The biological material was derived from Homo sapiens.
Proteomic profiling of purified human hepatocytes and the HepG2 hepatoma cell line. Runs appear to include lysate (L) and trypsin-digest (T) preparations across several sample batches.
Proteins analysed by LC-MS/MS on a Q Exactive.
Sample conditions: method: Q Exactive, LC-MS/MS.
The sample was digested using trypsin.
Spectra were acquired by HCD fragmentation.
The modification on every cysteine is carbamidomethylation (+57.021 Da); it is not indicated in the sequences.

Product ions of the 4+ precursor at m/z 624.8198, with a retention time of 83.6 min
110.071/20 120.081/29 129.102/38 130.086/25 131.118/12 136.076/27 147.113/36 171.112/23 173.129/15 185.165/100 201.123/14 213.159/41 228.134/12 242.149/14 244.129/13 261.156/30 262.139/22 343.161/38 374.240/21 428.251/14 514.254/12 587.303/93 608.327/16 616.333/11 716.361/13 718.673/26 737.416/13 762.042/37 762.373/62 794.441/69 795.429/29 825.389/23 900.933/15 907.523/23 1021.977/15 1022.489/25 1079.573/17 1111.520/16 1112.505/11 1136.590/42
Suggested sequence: IVLQNGAHEVFN[Deamidated]HREVNYIDK, 0.60 or IVLQN[Deamidated]GAHEVFNHREVNYIDK, 0.25 or anything else, 0.15
The peaks do not settle the modification site.
Protein match: Quinone oxidoreductase (CRYZ, Q08257)
Identified fragments, assuming the first: 147.113 is y1; 262.139 is y2; 587.303 is y9++; 900.933 is y14++; 1021.977 is y17++; 762.042 is y19+++; 213.159 is b2; 129.102 is y1-H2O; 130.086 is y1-NH3; 244.129 is y2-H2O; 185.165 is a2; 242.149 is internal LQ; 343.161 is internal EVN; 110.071 is immonium H; 120.081 is immonium F; 136.076 is immonium Y; 762.373 is y19+++ isotope